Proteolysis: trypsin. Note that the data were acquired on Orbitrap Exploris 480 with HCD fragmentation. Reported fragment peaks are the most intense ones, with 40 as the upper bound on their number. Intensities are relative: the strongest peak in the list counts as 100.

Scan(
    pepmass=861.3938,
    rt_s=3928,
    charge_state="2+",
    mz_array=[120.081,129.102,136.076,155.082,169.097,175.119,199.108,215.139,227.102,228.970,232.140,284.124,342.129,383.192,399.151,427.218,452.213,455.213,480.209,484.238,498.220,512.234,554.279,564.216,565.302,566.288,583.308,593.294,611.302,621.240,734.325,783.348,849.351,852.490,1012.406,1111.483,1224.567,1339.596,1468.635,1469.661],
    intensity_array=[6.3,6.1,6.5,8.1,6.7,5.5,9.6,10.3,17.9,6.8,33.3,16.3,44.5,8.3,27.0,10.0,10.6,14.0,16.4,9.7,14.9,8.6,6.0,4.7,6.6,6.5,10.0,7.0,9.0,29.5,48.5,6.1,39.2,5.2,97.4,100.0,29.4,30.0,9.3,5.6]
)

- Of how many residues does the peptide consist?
  The peptide has 16 residues.

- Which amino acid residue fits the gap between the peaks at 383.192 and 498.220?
  Gap 115.028: aspartate (D), residue mass 115.027.

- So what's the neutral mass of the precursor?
  1720.773 Da, where the mass equals 2 times (m/z − 1.00728).

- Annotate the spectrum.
  - 1111.483: y10
- 1012.406: y9
- 734.325: y7
- 342.129: internal PED
- 849.351: y8
- 232.140: y2
- 1339.596: y12
- 621.240: y6
- 1224.567: y11
- 399.151: internal GPED
- 227.102: internal PE
- 480.209: b5-H2O
- 284.124: internal GPE
- 498.220: b5
- 455.213: internal PEDI
- 583.308: a6
- 199.108: internal PE-CO
- 1468.635: y13
- 611.302: b6
- 383.192: b4
- 155.082: internal GP
- 593.294: b6-H2O
- 136.076: Y immonium
- 129.102: a2
- 783.348: y14++
- 554.279: internal PEDIV
- 175.119: y1
- 564.216: y5

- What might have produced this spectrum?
  1. VGPEDIVYDLGC[Carbamidomethyl]GDGR [99%]

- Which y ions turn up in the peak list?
  y1, y2, y5, y6, y7, y8, y9, y10, y11, y12, y13 and y14.

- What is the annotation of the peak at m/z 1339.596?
  m/z 1339.596 is assigned as y12, that is, the last 12 residues (DIVYDLGCGDGR), charge 1+.

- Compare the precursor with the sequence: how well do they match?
  The deviation from the calculated m/z of 861.3936 is +0.2 ppm.